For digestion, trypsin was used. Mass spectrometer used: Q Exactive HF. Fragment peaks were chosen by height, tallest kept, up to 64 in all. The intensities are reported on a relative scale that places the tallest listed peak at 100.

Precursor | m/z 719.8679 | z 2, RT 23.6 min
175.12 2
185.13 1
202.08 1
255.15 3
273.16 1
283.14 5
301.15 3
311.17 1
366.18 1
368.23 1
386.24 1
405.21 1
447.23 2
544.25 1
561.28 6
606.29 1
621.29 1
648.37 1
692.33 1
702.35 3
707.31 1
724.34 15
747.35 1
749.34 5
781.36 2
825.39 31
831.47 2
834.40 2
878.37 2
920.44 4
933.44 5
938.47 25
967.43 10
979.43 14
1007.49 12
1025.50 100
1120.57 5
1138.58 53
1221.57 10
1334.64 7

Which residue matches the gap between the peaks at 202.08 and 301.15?
Difference 99.07, in line with valine (V) (residue mass 99.07).

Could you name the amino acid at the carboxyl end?
R (arginine).

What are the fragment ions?
175.12 (y1 +R), 447.23 (y4 +ASN), 561.28 (y5 +N), 724.34 (y6 +Y), 825.39 (y7 +T), 938.47 (y8 +L), 1025.50 (y9 +S), 1138.58 (y10 +I), 202.08 (b3 +GGS), 301.15 (b4 +V), 544.25 (y5-NH3), 707.31 (y6-NH3), 1007.49 (y9-H2O), 1120.57 (y10-H2O), 283.14 (b4-H2O), 273.16 (a4)

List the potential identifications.
1. GGSVISLTYNASNR	99%

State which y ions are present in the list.
y1, y4, y5, y6, y7, y8, y9 and y10.

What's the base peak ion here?
m/z 1025.50 = y9; the last 9 residues (SLTYNASNR), charge 1+.

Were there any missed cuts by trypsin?
No site was missed.

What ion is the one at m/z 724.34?
m/z 724.34: y6, the last 6 residues (YNASNR), charge 1+.